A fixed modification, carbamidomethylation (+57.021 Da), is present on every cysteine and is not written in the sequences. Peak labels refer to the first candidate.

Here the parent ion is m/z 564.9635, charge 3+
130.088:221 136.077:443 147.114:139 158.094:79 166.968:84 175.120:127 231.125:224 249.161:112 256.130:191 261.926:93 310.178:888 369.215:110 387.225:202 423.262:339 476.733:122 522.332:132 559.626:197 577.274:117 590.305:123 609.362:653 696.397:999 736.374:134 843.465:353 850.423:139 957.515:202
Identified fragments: 130.088 [y1-NH3]; 136.077 [immonium Y]; 147.114 [y1]; 310.178 [y2]; 387.225 [SSVL internal]; 423.262 [y3]; 522.332 [y4]; 577.274 [b10-H2O^2]; 590.305 [b5-NH3]; 609.362 [y5]; 696.397 [y6]; 736.374 [b6]; 843.465 [y7]; 850.423 [b7]; 957.515 [y8]
Top hit: VKHNQENFSSVLYK
Chance of being right: 99%
Formula: C76H117N21O23; Calculated mass: 1691.8631 Da; Error: +3.3 ppm; Bond coverage: 8 of 13; Protein match: Nebulin (Neb, A0A571BF58); Protein positions: 7087-7100; Protein's organism: Mus musculus; Order not shown by the fragments: V1-E6

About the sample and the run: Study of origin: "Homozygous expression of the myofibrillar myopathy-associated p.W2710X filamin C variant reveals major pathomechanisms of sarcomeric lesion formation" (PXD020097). The sample comes from Mus musculus. Conditions of this sample: material: soleus muscle fiber sarcoplasm, laser-microdissected; extract: tryptic digest. Proteolysis was carried out with trypsin. These spectra were measured on Q Exactive.